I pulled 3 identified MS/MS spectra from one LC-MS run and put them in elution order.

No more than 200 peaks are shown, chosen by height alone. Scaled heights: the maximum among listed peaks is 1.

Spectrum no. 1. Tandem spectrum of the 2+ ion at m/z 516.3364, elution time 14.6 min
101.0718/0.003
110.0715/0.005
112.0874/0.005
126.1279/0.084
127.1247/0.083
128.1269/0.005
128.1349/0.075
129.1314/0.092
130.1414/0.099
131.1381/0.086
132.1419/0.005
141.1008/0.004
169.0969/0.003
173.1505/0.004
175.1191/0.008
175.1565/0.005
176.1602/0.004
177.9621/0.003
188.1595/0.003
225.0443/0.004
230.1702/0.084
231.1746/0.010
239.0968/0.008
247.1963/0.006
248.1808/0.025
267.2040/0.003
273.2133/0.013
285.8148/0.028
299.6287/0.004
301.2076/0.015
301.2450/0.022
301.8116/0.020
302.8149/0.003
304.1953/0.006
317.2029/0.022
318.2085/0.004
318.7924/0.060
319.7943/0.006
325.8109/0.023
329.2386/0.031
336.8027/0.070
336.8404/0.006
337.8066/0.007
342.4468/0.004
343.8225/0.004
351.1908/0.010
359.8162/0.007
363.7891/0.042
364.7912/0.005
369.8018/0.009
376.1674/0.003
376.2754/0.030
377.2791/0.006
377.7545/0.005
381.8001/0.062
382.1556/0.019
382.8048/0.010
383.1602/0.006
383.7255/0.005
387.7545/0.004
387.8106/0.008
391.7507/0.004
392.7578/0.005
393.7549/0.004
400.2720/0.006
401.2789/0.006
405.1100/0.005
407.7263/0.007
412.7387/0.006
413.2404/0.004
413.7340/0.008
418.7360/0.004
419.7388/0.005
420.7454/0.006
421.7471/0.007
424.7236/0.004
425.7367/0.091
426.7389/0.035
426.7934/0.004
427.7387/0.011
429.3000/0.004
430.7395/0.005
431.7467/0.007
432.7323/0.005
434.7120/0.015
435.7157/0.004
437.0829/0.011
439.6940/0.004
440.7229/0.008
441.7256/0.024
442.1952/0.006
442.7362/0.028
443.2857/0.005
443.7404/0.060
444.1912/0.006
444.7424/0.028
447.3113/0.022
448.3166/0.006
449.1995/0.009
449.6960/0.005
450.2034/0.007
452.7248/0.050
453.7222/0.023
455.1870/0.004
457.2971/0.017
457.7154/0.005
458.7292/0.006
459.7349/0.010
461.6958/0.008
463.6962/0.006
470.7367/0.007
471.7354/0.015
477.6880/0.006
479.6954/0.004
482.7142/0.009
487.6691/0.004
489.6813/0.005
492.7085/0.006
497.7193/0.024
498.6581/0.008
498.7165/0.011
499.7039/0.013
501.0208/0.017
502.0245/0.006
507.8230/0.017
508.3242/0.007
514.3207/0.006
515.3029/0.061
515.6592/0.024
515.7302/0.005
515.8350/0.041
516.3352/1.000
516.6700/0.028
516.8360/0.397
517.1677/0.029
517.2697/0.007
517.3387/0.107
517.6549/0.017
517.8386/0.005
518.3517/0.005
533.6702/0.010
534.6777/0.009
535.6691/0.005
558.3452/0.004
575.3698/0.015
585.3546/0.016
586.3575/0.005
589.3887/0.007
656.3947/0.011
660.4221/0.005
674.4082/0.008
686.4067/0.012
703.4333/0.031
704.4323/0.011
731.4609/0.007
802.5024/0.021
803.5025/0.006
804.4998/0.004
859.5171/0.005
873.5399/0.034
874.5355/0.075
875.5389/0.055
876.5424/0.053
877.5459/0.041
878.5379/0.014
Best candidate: (tmt)-AAAAAAK(tmt)
Assignment confidence: 90%
Chemical formula: C40[13C]8H84N10[15N]2O12 | Calculated monoisotopic mass: 1030.6541 Da | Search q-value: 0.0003
Fragment ions: tag reporter (126.1279) | tag reporter (127.1247) | tag reporter (128.1269) | tag reporter (128.1349) | tag reporter (129.1314) | tag reporter (130.1414) | tag reporter (131.1381) | tag reporter 13C (132.1419) | intact tag (230.1702) | intact tag 13C (231.1746) | a1 (273.2133) | b1 (301.2076) | y1 (376.2754) | y1 13C (377.2791) | y2-H2O (429.3000) | b3 (443.2857) | y2 (447.3113) | y2 13C (448.3166) | prec-NH3++ (507.8230) | prec-NH3++ 13C (508.3242) | b4 (514.3207) | prec++ (516.3352) | prec++ 13C (516.8360) | prec++ 13C2 (517.3387) | prec++ 13C3 (517.8386) | y3 (518.3517) | b5 (585.3546) | b5 13C (586.3575) | y4 (589.3887) | b6 (656.3947) | y5 (660.4221) | y6 (731.4609)

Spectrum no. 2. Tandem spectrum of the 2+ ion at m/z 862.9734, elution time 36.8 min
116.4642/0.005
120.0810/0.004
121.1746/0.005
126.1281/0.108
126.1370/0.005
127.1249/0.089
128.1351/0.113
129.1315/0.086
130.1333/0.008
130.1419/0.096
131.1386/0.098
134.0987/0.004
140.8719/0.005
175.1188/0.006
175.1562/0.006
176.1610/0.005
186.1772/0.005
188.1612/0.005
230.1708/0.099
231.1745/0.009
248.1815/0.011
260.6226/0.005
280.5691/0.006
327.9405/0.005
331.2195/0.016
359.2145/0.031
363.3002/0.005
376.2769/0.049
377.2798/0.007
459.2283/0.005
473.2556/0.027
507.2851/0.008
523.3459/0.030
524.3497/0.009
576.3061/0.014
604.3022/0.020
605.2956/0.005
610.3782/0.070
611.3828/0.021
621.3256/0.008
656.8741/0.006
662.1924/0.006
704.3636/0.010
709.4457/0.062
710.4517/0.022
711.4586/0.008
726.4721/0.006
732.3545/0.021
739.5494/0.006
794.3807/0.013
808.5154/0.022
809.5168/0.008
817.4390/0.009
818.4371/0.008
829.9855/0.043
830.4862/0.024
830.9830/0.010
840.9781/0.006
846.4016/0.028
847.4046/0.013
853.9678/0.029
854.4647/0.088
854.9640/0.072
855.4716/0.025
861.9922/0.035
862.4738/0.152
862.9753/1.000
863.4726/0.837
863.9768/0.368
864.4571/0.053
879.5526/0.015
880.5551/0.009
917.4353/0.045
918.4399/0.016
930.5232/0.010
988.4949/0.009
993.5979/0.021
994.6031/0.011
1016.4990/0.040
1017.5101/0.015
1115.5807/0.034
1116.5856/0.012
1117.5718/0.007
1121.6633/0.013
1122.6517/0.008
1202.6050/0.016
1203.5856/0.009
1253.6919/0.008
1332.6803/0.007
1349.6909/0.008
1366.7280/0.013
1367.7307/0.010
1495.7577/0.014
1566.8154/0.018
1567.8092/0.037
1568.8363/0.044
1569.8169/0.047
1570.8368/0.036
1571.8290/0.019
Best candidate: (tmt)-ENMQNAVVSFK(tmt)
Assignment confidence: 99%
Chemical formula: C70[13C]8H127N17[15N]2O22S | Calculated monoisotopic mass: 1723.9333 Da | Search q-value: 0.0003 | Species: Mus musculus
Fragment ions: imm(F) (120.0810) | tag reporter (126.1281) | tag reporter (127.1249) | tag reporter (128.1351) | tag reporter (129.1315) | tag reporter (130.1333) | tag reporter (130.1419) | tag reporter (131.1386) | intact tag (230.1708) | intact tag 13C (231.1745) | a1 (331.2195) | b1 (359.2145) | y1 (376.2769) | y1 13C (377.2798) | b2 (473.2556) | y2 (523.3459) | y2 13C (524.3497) | a3 (576.3061) | b3 (604.3022) | y3 (610.3782) | y3 13C (611.3828) | a4 (704.3636) | y4 (709.4457) | y4 13C (710.4517) | y4 13C2 (711.4586) | b4 (732.3545) | y5 (808.5154) | y5 13C (809.5168) | b5 (846.4016) | b5 13C (847.4046) | prec-H2O++ (853.9678) | prec-NH3++ (854.4647) | prec-NH3++ 13C (854.9640) | prec-NH3++ 13C2 (855.4716) | prec++ (862.9753) | prec++ 13C (863.4726) | prec++ 13C2 (863.9768) | y6 (879.5526) | y6 13C (880.5551) | b6 (917.4353) | b6 13C (918.4399) | y7 (993.5979) | y7 13C (994.6031) | b7 (1016.4990) | b7 13C (1017.5101) | b8 (1115.5807) | b8 13C (1116.5856) | y8 (1121.6633) | b9 (1202.6050) | b10 (1349.6909) | y10 (1366.7280) | y10 13C (1367.7307)

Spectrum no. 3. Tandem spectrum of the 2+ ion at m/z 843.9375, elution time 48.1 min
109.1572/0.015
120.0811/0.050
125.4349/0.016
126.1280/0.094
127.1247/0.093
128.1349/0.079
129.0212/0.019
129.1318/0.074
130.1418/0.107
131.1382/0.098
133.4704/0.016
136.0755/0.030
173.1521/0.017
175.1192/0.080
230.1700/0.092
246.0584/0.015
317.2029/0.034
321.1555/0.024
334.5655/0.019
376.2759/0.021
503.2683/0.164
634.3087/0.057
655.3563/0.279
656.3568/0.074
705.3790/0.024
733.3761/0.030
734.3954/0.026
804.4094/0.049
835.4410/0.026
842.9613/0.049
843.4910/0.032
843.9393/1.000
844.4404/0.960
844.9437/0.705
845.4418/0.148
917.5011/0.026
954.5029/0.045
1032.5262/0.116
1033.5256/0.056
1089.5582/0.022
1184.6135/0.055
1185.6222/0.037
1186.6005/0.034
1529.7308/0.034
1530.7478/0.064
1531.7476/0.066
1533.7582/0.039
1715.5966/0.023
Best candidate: (tmt)-SADMVALDGFLYR
Assignment confidence: 99%
Chemical formula: C73[13C]4H120N17[15N]O22S | Calculated monoisotopic mass: 1685.8650 Da | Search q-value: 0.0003 | Species: Mus musculus
Fragment ions: imm(F) (120.0811) | tag reporter (126.1280) | tag reporter (127.1247) | tag reporter (128.1349) | tag reporter (129.1318) | tag reporter (130.1418) | tag reporter (131.1382) | imm(Y) (136.0755) | y1 (175.1192) | intact tag (230.1700) | b1 (317.2029) | y2-NH3 (321.1555) | b3 (503.2683) | b4 (634.3087) | y5 (655.3563) | y5 13C (656.3568) | a5 (705.3790) | b5 (733.3761) | b6 (804.4094) | prec++ (843.9393) | prec++ 13C (844.4404) | prec++ 13C2 (844.9437) | prec++ 13C3 (845.4418) | b7 (917.5011) | y8 (954.5029) | b8 (1032.5262) | b8 13C (1033.5256) | b9 (1089.5582) | y10 (1184.6135) | y10 13C (1185.6222)

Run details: The sample analysed here came from Mus musculus. Brain proteins digested, TMT-labelled, pooled, high-pH reversed-phase fractionated; LC-MS/MS on Q Exactive. Conditions of this sample: material: brain; tmt mix: wobbler and wild type; fraction: 12. Digestion: trypsin. Tandem mass spectra were obtained on Q Exactive.